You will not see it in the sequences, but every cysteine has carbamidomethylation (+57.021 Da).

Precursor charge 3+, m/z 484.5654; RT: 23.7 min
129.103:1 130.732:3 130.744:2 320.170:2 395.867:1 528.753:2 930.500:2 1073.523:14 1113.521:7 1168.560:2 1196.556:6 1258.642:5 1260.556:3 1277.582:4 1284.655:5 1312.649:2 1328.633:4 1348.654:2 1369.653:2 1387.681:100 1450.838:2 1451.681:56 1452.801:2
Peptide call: RGRPGDRYDGM[Oxidation]VG (prob. 0.90)
Modified residues: oxidation on M11
Molecular formula: C58H94N22O20S
Share of listed intensity explained: 39%
Backbone bonds with an ion: 3 of 12
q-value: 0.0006
Protein: Heterogeneous nuclear ribonucleoprotein K (HNRNPK, P61978)
Precursor neutral mass: 1450.674 Da
Residues whose order the peaks leave open: R1-D6, R7-D9, G10-M11, V12-G13
Fragment annotation: [(320.170, "b6++"), (528.753, "b9-NH3++"), (1073.523, "b9"), (1113.521, "b10-NH3"), (1260.556, "b11-NH3"), (1277.582, "b11"), (1312.649, "b12-CH4SO"), (1451.681, "precursor")]

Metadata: The analysed material came from Homo sapiens. The sample: strain: Fibro-iPSC; material: cells; treatment: untreated; extract: MHC class I immunoprecipitation (W6/32). No protease step here; the peptides were measured undigested. MS instrument: Q Exactive HF.